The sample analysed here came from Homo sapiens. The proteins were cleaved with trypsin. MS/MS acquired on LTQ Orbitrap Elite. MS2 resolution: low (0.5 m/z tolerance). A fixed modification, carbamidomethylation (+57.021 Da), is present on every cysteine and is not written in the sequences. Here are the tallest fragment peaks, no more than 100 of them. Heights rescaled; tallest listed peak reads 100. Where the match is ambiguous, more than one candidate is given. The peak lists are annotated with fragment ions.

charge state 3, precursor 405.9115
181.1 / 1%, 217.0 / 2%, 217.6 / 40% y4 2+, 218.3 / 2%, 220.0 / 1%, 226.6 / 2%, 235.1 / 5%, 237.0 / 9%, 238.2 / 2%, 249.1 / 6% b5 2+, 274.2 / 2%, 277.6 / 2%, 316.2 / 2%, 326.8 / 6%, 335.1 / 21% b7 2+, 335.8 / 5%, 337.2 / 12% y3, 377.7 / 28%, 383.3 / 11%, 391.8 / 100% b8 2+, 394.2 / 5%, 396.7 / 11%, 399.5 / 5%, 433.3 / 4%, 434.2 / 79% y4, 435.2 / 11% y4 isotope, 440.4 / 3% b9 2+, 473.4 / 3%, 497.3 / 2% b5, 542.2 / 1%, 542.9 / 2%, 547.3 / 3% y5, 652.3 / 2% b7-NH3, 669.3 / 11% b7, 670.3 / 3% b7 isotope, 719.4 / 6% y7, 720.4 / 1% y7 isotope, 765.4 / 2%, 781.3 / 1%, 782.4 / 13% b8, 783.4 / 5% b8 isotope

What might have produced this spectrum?
K[Label:2H(4)]GHAVGDIPGVR[Label:13C(6)]
Estimated confidence: 0.99

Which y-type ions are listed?
y3, y4, y5 and y7.

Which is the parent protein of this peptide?
Small ribosomal subunit protein uS12 (RPS23, P62266), residues 108 to 119.

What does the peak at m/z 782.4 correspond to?
The signal at m/z 782.4 is annotated b8: the first 8 residues (KGHAVGDI), charge 1+.